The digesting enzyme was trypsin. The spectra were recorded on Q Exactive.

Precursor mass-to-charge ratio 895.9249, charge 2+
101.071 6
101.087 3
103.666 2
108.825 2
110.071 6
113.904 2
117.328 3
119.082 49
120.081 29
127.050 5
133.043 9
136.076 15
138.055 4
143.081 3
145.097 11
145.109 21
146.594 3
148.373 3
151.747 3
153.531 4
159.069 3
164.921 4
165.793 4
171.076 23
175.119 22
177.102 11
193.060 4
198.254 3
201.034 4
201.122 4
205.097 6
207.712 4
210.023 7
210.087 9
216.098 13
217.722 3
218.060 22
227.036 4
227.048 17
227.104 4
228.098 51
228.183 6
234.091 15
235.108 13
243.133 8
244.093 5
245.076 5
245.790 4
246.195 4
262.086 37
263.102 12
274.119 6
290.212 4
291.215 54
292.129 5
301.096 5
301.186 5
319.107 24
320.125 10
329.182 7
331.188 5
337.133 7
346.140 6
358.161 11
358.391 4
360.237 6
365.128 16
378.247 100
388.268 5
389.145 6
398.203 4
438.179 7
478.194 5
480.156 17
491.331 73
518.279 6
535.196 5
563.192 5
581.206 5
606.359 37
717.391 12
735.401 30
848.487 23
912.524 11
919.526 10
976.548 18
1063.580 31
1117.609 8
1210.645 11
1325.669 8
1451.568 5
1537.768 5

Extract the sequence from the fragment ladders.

From precursor m/z 895.9249 and charge 2+, the neutral mass comes to 1789.835 Da.

Series: y; read from: C-terminus; start: water plus a proton (19.018):
y1 291.215: +272.197 = K(+144.10)
y2 378.247: +87.032 = S
y3 491.331: +113.084 = L/I
y4 606.359: +115.028 = D
y5 735.401: +129.042 = E
y6 848.487: +113.086 = L/I
y7 919.526: +71.039 = A
y8 976.548: +57.022 = G
y9 1063.580: +87.032 = S
y10 1210.645: +147.065 = F
y11 1325.669: +115.024 = D
MH+ exceeds the last y ion by 465.17, corresponding to residues not identified by this step

We read the b series from the N-terminus, starting from a proton (1.007):
b2 262.086: +261.079 = a gap (could be C(+57.02) + T, or M(+15.99) + N, in either order)
b3 319.107: +57.021 = G
b5 581.206: +262.099 = a gap (could be D + F, or M + M, in either order)

Between the cleavages of b 319.107 and y 1325.669, by the precursor mass: 147.07 = F

Result: {261.079}GFDFSGALEDLSK[+144.1021], incomplete where a mass is shown. L stands for leucine or isoleucine, which have the same mass.

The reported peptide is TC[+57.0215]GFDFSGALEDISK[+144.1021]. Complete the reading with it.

- TC[+57.0215]: calculated 261.078, observed 261.079
The peptide's calculated mass is 1789.831 Da.

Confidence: 0.99
Fragment matches:
- imm. F, 120.081
- imm. C(cam), 133.043
- tag ion, 145.109
- internal-GF-28, 177.102
- internal-IS, 201.122
- internal-GF, 205.097
- internal-SGA, 216.098
- internal-C[+57.0215]G, 218.060
- a2, 234.091
- internal-FS, 235.108
- internal-LE, 243.133
- internal-ED, 245.076
- b2, 262.086
- internal-FD, 263.102
- internal-FSG-18, 274.119
- y1, 291.215
- internal-FSG, 292.129
- b3-18, 301.096
- b3, 319.107
- internal-GFD, 320.125
- internal-SGAL, 329.182
- internal-LED, 358.161
- y2-18, 360.237
- internal-C[+57.0215]GF, 365.128
- y2, 378.247
- internal-C[+57.0215]GFD, 480.156
- y3, 491.331
- b5-18, 563.192
- b5, 581.206
- y4, 606.359
- y5-18, 717.391
- y5, 735.401
- y6, 848.487
- y7, 919.526
- y8, 976.548
- y9, 1063.580
- y10, 1210.645
- y11, 1325.669